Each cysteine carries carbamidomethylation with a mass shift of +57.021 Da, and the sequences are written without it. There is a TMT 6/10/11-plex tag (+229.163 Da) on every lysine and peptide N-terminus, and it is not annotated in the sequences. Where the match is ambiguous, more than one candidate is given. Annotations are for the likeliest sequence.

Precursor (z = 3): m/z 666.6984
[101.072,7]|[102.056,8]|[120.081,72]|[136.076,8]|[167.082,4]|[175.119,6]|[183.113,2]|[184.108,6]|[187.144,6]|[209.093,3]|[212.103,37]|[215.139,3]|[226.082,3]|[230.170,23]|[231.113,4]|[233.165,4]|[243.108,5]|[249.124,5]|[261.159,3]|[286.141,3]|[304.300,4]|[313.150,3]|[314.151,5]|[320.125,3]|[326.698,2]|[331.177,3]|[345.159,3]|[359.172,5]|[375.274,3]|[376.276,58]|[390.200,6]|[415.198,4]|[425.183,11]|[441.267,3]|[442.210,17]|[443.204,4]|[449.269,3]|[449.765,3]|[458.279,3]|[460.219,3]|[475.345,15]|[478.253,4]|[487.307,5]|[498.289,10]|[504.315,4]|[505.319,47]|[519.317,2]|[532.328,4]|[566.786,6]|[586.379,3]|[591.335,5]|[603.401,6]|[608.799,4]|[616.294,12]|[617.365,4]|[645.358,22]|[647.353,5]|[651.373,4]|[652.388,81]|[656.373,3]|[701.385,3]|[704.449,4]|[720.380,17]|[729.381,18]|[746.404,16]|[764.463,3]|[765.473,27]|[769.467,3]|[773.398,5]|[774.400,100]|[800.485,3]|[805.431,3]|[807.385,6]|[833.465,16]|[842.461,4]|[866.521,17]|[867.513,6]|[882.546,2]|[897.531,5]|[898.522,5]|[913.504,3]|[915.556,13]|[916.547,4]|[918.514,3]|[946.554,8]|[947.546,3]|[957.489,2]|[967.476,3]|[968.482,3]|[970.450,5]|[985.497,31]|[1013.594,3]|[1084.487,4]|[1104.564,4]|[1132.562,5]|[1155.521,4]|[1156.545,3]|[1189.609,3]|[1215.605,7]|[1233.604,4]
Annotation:
376.276  y1
505.319  y2
652.388  y3
326.698  y3++
765.473  y4
866.521  y5
1013.594  y6
441.267  b3
498.289  b4
645.358  b5
774.400  b6
985.497  b8
1132.562  b9
1233.604  b10
487.307  y2-H2O
1215.605  b10-H2O
617.365  a5
746.404  a6
1104.564  a9
184.108  PN-CO internal
187.144  TL-CO internal
212.103  PN internal
215.139  TL internal
231.113  FT-H2O internal
233.165  LF-CO internal
249.124  FT internal
261.159  LF internal
359.172  PNF internal
390.200  LFE internal
460.219  PNFT internal
102.056  E immonium
120.081  F immonium
230.170  intact tag
Possible identities:
#1 PGGGFEPNFTLFEK (99%)
Modified residues: only the fixed ones; Elemental formula: C89[13C]8H142N18[15N]2O25; Theoretical neutral mass: 1997.0664 Da; Precursor mass error: +3.5 ppm; Explained intensity: 65%; Bond coverage: 10 of 13; Protein: Glutathione peroxidase 1 (Gpx1, P04041); Residues: 99-112; Taxon: Rattus norvegicus; Stretches of unproven order: P1-G3, P7-N8

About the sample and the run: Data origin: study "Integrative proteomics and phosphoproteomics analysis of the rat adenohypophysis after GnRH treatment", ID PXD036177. The sample material stems from Rattus norvegicus. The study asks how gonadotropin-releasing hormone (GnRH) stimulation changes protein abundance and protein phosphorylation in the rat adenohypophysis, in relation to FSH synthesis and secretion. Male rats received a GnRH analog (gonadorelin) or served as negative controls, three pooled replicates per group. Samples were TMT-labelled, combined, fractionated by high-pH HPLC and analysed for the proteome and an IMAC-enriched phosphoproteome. Proteolysis was carried out with trypsin. The instrument in this experiment was Q Exactive HF; ions were fragmented by HCD.